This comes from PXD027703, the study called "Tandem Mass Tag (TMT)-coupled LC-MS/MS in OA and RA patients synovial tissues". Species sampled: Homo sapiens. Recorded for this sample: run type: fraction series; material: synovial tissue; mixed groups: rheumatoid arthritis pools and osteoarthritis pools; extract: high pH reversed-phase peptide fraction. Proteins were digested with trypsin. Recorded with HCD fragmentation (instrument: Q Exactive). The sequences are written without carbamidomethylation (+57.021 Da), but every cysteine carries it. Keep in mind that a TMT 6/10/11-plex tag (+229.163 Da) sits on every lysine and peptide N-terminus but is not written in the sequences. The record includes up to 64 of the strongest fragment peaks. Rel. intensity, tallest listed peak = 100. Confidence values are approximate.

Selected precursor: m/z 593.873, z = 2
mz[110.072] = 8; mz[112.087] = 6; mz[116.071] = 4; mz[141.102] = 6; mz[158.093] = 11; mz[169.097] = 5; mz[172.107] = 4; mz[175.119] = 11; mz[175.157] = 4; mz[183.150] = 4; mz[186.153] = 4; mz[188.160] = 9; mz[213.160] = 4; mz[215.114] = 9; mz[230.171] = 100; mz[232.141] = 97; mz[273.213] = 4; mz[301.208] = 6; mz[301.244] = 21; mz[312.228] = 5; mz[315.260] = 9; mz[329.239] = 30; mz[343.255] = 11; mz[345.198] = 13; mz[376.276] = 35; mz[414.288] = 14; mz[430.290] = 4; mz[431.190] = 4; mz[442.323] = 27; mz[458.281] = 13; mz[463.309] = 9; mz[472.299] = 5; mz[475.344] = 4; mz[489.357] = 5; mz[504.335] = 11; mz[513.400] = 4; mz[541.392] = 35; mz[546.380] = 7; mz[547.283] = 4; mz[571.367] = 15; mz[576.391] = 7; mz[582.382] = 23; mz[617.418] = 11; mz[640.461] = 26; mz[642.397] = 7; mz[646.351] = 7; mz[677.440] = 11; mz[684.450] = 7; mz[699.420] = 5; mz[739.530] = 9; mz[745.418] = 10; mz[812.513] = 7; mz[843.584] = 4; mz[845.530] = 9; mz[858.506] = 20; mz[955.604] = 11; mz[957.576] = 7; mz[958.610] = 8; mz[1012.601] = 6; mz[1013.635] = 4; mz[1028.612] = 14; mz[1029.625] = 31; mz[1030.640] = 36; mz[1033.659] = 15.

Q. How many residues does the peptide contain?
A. 9 amino acid residues.

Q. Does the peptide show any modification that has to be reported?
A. None to report.

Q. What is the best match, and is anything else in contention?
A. VLVVVTDGR
Reliability: confident, 99%

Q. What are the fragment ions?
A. 112.087 R-NH3 immonium, 158.093 y1-NH3, 175.119 y1, 215.114 y2-NH3, 230.171 tag ion, 232.141 y2, 301.244 a1, 312.228 LVV internal, 329.239 b1, 431.190 y4-NH3, 442.323 b2, 513.400 a3, 541.392 b3, 547.283 y5, 640.461 b4, 646.351 y6, 739.530 b5, 745.418 y7, 858.506 y8, 955.604 b7

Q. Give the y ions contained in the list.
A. y1, y2, y5, y6, y7 and y8.

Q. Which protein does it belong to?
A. Collagen alpha-1(XII) chain (COL12A1, Q99715), residues 2428 to 2436.

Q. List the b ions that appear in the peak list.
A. b1, b2, b3, b4, b5 and b7.